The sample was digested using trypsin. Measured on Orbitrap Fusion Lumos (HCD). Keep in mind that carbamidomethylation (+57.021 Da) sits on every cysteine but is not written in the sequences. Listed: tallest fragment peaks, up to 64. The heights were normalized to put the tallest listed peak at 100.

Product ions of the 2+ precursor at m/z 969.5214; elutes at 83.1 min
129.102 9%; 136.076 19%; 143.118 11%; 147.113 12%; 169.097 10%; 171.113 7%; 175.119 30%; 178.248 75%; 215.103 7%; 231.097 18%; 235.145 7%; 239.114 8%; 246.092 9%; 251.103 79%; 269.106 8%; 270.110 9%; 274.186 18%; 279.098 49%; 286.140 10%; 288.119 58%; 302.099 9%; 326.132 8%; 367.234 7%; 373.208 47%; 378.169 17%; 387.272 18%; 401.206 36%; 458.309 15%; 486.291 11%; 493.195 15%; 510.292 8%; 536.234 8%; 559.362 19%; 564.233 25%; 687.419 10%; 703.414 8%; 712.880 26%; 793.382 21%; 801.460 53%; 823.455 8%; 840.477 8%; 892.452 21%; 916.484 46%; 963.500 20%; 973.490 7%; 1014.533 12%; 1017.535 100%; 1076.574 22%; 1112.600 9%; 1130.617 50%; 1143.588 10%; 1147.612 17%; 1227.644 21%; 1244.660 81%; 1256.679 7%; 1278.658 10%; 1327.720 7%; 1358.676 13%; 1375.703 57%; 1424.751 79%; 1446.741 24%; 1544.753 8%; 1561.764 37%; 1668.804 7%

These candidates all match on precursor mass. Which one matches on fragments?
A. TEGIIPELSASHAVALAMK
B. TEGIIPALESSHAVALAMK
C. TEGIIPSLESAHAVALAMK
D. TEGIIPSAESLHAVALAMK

It's B: TEGIIPALESSHAVALAMK.

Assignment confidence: 99%
Assignments:
m/z 129.102: y1-H2O
m/z 147.113: y1
m/z 231.097: b2
m/z 270.110: b3-H2O
m/z 288.119: b3
m/z 373.208: a4
m/z 401.206: b4
m/z 703.414: y7
m/z 712.880: y14²⁺
m/z 823.455: y8-NH3
m/z 840.477: y8
m/z 1014.533: y10
m/z 1143.588: y11
m/z 1256.679: y12
m/z 1327.720: y13
m/z 1424.751: y14
Probable second peptide in the scan: DYVDAMNLTDNQTAIVR (2+, m/z 969.97): y1 175.119, y2 274.186, b2 279.098, b3 378.169, y3 387.272, y4 458.309, b4 493.195, b5 564.233, y6 687.419, y7 801.460, y8 916.484, y9 1017.535, y10 1130.617, y11 1244.660, y12 1375.703, y13 1446.741, y14 1561.764